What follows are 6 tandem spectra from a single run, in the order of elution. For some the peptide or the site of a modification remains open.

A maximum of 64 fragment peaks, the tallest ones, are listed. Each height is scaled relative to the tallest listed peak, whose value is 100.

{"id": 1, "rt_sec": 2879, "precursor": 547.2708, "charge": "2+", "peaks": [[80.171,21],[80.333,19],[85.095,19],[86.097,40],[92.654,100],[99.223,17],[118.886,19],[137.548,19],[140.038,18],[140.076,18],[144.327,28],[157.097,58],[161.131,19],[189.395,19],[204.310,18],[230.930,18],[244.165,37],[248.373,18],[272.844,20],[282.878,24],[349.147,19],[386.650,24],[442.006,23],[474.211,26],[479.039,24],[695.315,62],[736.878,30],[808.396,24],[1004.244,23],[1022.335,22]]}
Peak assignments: [(244.17, "y2 +PK"), (695.32, "y6"), (808.40, "y7 +I"), (157.10, "a2"), (86.10, "Imm-L/I")]
Candidate: SPTIGC[Carbamidomethyl]FSPK, fairly confident, 90%
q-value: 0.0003 | Protein: Plakophilin 1 (PKP1, A0A671YI06) | Location: 487-496

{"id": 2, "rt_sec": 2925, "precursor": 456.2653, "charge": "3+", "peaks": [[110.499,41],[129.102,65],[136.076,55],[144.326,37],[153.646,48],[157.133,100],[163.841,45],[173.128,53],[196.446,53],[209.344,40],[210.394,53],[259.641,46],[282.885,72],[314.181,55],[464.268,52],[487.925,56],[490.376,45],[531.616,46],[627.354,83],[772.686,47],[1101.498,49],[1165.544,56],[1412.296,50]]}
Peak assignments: [(314.18, "y5++"), (627.35, "b6")]
Candidate: LM[Oxidation]VAPVIPQVQR, tentative, 60%; else IQLKDHIDRTK, doubtful, 10%

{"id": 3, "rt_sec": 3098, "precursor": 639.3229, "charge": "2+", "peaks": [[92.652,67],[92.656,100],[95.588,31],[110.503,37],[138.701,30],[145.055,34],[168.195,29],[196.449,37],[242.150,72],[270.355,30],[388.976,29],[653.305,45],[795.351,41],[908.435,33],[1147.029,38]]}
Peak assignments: [(795.35, "y7"), (908.44, "y8 +I"), (242.15, "b2 +IQ")]
Candidate: IQQIFGEEADK, fairly confident, 90%
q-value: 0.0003

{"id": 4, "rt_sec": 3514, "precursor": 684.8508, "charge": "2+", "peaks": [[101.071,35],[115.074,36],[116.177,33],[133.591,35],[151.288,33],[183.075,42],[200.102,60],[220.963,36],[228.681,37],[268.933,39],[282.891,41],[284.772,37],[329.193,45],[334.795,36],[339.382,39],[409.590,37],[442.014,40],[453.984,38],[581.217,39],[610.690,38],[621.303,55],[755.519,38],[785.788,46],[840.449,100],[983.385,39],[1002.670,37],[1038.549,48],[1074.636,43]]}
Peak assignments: [(329.19, "y3 +PGR"), (840.45, "y8"), (1038.55, "y10 +PT"), (200.10, "b2 +AQ"), (183.08, "b2-NH3"), (101.07, "Imm-Q")]
Candidate: AQMPTPETALPGR, fairly confident, 90%
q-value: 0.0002 | Protein: Mitochondrial peptide methionine sulfoxide reductase (msraa, A0A671UEN8) | Location: 26-38

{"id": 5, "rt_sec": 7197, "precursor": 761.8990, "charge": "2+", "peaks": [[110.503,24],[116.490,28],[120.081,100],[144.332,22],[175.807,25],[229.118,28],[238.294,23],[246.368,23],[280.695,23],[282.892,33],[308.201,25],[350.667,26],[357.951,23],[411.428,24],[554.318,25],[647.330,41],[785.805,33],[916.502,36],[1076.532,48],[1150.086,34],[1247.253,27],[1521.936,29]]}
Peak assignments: [(647.33, "y7"), (916.50, "y10 +GLV"), (1076.53, "y11 +C[Carbamidomethyl]"), (120.08, "Imm-F")]
Candidate: VSFLC[Carbamidomethyl]GLVEVGGSAK, tentative, 60%

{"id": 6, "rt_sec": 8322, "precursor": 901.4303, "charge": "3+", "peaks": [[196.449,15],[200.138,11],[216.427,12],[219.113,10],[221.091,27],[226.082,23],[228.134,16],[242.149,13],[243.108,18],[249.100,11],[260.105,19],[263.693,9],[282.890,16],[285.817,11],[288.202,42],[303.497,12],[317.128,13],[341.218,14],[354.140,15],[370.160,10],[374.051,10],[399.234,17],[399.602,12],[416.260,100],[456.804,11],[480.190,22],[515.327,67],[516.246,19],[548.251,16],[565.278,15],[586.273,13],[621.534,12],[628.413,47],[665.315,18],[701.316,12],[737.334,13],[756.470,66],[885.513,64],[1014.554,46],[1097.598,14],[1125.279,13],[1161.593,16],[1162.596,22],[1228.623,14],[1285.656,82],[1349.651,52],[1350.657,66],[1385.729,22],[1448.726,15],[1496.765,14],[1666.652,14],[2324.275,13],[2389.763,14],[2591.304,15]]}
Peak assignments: [(288.20, "y2 +LR"), (416.26, "y3 +Q"), (515.33, "y4 +V"), (628.41, "y5 +L"), (756.47, "y6 +Q"), (885.51, "y7 +E"), (1014.55, "y8 +E"), (1161.59, "y9 +M[Oxidation]"), (1349.65, "y11 +GM"), (1448.73, "y12 +V"), (221.09, "b2 +YG"), (480.19, "b4 +MQ"), (399.23, "y3-NH3"), (1097.60, "y9-CH4SO"), (1285.66, "y11-CH4SO"), (200.14, "int. QV-CO"), (228.13, "int. QV"), (242.15, "int. QL"), (243.11, "int. QN"), (260.11, "int. MQ"), (317.13, "int. GMQ"), (341.22, "int. QLV"), (1162.60, "y9 iso1"), (1350.66, "y11 iso1")]
Candidate: YGMQLAGYQNQVGMM[Oxidation]EEQLVQLR, fairly confident, 95%
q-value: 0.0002 | Protein: Keratin, type I cytoskeletal 13-like (LOC115575999, A0A671WEC4) | Location: 350-372

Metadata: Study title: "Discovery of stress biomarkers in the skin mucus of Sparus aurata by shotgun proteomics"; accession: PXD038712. The sample analysed here came from Sparus aurata. Experimental condition: material: skin mucus; treatment: hypoxia. The digest was prepared with trypsin. Instrument of acquisition: Q Exactive.